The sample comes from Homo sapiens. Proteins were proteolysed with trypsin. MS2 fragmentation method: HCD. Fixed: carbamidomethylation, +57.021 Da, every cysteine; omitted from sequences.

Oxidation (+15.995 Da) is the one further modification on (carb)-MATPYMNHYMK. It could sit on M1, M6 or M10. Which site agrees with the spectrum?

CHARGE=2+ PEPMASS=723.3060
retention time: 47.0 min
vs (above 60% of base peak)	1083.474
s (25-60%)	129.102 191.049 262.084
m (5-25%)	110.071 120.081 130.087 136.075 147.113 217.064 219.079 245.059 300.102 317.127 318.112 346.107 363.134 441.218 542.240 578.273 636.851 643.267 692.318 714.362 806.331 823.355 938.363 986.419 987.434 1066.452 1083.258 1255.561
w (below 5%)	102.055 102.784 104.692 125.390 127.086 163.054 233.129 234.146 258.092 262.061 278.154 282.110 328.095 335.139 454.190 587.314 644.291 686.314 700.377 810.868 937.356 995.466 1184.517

Localization to M1 is in line with b1 at 191.049, b2 at 262.084 and y8 at 1083.474; localization to M6 is not. The observation of b1 at 191.049, b2 at 262.084 and y8 at 1083.474 is consistent with M1 and inconsistent with M10. The position is M1, as in (carb)-M(ox)ATPYMNHYMK.

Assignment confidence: 0.99
Annotation: 147.11 [y1], 278.15 [y2], 441.22 [y3], 578.27 [y4], 692.32 [y5], 823.36 [y6], 986.42 [y7], 1083.47 [y8], 542.24 [y8^2], 1184.52 [y9], 1255.56 [y10], 191.05 [b1], 262.08 [b2], 363.13 [b3], 129.10 [y1-H2O], 130.09 [y1-NH3], 806.33 [y6-NH3], 1066.45 [y8-NH3], 163.05 [a1], 335.14 [a3], 643.27 [internal PYMNH], 110.07 [immonium H], 136.08 [immonium Y]